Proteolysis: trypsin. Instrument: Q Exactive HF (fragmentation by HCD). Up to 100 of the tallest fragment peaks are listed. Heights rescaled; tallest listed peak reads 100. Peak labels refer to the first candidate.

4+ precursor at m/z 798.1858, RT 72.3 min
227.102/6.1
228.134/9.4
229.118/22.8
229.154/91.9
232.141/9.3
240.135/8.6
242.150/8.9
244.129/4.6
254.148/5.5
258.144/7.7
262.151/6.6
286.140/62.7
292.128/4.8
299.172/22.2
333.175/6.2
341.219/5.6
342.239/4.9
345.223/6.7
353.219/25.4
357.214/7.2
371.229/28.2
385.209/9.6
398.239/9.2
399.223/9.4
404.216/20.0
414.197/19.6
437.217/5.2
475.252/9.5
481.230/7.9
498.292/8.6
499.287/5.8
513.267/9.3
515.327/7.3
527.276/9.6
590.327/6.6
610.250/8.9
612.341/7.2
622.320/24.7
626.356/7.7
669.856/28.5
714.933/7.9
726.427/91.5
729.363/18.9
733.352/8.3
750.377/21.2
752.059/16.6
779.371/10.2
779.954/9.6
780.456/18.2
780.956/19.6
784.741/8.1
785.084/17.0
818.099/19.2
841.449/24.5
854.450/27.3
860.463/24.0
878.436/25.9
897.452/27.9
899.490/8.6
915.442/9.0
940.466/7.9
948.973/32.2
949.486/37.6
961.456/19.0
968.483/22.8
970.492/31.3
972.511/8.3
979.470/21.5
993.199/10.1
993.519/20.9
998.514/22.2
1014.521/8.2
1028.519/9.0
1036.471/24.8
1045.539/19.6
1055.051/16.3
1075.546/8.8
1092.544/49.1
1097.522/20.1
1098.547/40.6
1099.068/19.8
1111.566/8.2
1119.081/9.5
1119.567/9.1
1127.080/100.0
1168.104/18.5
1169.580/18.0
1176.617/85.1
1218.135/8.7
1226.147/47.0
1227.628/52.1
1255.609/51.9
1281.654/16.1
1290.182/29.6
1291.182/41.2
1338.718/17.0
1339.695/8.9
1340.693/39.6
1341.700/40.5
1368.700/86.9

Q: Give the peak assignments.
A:
333.175: y3
404.216: y4
475.252: y5
622.320: y6
750.377: y7
897.452: y8
968.483: y9
1097.522: y10
1338.718: y12
669.856: y12 2+
948.973: y17 2+
998.514: y18 2+
1055.051: y19 2+
1098.547: y20 2+
1127.080: y21 2+
1176.617: y22 2+
784.741: y22 3+
1226.147: y23 2+
1290.182: y24 2+
860.463: y24 3+
993.199: y28 3+
498.292: b5
733.352: y7-NH3
940.466: y17-NH3 2+
1168.104: y22-NH3 2+
1281.654: y24-NH3 2+
240.135: int(GSL-H2O)
244.129: int(VGS)
258.144: int(GSL)
286.140: int(LDG)
299.172: int(GIQ)
341.219: int(IQV)
353.219: int(LKE-H2O)
357.214: int(DLK)
371.229: int(LKE)
385.209: int(VLDG)
398.239: int(GIQV)
399.223: int(LDGI)
414.197: int(DGIQ)

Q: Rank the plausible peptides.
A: {"LVLDGIQVVGSLVGTREDLKEAFQFAAEGK": 0.99}

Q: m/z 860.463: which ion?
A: Assignment for m/z 860.463: y24 3+, i.e. the last 24 residues (QVVGSLVGTREDLKEAFQFAAEGK), charge 3+.

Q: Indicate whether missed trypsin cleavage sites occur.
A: Yes, 2; the enzyme did not cut after R16 and K20.

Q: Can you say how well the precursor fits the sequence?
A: The theoretical value, m/z 798.1843, yields a relative error of +1.9 ppm.

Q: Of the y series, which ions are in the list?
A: y3, y4, y5, y6, y7, y8, y9, y10, y12, y17, y18, y19, y20, y21, y22, y23, y24 and y28.